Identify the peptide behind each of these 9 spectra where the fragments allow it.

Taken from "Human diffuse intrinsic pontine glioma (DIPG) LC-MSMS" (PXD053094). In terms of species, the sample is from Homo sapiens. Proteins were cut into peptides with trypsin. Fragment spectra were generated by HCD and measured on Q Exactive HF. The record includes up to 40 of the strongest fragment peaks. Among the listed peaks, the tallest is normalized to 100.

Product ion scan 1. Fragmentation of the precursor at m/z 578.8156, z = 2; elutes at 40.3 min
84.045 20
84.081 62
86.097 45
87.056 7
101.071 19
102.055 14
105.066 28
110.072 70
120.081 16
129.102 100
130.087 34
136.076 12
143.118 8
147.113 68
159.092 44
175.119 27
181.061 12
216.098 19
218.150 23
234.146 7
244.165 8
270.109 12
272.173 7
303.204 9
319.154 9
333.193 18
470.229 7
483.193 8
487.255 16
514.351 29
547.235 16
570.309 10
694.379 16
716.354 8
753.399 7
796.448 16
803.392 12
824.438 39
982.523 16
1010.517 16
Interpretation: VNRPQASAWK
Reliability: favoured
Peak assignments: 147.113 -> y1 | 333.193 -> y2 | 753.399 -> b7 | 824.438 -> b8 | 1010.517 -> b9 | 129.102 -> y1-H2O | 130.087 -> y1-NH3 | 796.448 -> a8 | 982.523 -> a9 | 84.045 -> Q-NH3 immonium | 84.081 -> K-NH3 immonium | 87.056 -> N immonium | 101.071 -> Q immonium | 159.092 -> W immonium

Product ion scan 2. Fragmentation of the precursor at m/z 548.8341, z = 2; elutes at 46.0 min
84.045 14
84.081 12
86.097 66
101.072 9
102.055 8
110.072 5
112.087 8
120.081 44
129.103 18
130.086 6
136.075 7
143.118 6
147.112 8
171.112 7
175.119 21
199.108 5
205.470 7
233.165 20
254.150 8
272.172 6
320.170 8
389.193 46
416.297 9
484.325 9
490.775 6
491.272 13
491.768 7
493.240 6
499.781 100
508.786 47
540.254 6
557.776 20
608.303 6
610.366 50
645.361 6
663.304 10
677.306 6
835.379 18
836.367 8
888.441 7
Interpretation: no confident match

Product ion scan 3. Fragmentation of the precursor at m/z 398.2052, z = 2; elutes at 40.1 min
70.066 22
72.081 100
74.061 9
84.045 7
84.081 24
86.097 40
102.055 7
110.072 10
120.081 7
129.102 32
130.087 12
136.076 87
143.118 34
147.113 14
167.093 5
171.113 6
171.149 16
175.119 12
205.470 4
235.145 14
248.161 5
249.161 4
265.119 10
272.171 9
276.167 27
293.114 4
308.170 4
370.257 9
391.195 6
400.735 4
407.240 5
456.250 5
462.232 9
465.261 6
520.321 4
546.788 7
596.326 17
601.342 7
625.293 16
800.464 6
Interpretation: GLYADTR
Reliability: probable
Peak assignments: 175.119 -> y1 | 276.167 -> y2 | 391.195 -> y3 | 462.232 -> y4 | 625.293 -> y5 | 171.113 -> b2 | 143.118 -> a2 | 74.061 -> T immonium | 86.097 -> L/I immonium | 136.076 -> Y immonium

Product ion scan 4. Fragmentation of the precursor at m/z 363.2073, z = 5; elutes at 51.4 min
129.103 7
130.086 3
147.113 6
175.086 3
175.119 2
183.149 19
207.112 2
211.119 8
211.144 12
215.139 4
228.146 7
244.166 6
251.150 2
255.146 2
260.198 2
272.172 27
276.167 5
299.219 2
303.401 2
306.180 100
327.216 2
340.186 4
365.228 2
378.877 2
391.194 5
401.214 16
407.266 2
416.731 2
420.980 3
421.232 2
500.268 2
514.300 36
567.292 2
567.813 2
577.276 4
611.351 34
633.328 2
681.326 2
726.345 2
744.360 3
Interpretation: no peptide assigned

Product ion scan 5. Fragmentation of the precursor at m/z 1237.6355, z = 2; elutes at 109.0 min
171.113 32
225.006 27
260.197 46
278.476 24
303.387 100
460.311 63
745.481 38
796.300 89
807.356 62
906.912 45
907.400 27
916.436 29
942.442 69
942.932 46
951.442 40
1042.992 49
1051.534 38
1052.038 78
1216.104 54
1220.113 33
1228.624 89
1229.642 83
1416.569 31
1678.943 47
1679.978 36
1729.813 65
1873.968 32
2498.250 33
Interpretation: none found

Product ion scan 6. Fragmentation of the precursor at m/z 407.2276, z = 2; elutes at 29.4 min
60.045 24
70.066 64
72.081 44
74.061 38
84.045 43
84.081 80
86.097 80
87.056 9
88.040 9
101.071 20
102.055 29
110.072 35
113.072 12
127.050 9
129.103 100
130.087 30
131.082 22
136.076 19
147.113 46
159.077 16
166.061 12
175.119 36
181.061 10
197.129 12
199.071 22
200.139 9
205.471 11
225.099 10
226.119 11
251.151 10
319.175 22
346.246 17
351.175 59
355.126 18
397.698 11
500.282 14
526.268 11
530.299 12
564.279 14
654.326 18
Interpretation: no peptide assigned

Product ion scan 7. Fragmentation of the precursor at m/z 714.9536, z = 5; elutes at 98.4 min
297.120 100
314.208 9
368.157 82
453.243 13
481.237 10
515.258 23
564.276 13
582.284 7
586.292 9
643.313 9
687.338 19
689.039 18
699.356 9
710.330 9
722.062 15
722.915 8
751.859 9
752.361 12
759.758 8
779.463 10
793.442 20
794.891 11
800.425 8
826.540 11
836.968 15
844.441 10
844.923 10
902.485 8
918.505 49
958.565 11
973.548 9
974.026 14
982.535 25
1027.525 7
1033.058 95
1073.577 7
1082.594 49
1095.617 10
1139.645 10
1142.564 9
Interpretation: unassigned

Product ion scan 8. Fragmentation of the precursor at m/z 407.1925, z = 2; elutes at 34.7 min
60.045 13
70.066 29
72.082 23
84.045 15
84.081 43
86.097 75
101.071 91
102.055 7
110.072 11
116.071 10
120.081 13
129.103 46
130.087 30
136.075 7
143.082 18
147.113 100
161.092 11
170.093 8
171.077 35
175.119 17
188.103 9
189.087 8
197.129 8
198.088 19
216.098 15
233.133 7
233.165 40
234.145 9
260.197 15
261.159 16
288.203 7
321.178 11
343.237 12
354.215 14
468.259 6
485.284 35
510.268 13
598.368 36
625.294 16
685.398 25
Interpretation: STDFTSR
Reliability: uncertain
Peak assignments: 175.119 -> y1 | 510.268 -> y4 | 625.294 -> y5 | 189.087 -> b2 | 171.077 -> b2-H2O | 60.045 -> a1 | 161.092 -> a2 | 120.081 -> F immonium

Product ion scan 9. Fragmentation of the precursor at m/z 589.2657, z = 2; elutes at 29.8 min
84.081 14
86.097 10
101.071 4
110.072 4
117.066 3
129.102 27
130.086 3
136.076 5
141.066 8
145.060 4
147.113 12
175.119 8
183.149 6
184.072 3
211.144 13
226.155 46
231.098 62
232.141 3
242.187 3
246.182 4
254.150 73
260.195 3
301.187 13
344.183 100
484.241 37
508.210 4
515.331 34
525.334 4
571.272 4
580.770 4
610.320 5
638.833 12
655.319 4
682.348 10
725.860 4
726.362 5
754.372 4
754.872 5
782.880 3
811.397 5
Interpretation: no confident match